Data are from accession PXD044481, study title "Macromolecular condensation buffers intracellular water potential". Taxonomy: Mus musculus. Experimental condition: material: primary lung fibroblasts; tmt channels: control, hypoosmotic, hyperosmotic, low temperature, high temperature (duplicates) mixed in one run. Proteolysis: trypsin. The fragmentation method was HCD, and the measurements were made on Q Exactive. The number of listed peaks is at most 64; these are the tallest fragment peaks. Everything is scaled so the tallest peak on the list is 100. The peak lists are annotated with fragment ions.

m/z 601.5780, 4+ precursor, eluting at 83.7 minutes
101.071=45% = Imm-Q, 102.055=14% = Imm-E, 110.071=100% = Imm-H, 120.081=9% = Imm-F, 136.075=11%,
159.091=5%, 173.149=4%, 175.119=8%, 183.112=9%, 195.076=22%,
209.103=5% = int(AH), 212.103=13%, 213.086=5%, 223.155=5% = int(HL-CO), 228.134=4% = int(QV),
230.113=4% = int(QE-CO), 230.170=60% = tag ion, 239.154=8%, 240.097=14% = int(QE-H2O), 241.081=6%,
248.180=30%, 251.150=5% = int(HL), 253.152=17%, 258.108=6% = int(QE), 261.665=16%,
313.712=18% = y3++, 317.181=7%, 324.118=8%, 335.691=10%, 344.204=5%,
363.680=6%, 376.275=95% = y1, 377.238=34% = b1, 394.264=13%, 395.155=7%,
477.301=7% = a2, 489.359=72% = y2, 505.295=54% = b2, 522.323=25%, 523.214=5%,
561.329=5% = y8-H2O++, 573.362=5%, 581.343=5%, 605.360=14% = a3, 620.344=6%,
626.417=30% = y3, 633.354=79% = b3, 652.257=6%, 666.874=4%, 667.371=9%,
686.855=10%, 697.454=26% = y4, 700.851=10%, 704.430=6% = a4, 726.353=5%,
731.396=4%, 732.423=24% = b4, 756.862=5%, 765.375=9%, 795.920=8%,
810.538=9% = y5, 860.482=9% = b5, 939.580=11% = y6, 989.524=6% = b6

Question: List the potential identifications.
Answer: (+229.16)-FQQVQEQM(+15.99)EAEIAHLK(+229.16) 90%

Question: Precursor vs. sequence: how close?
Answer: A theoretical m/z of 601.5740 puts the error at +6.6 ppm.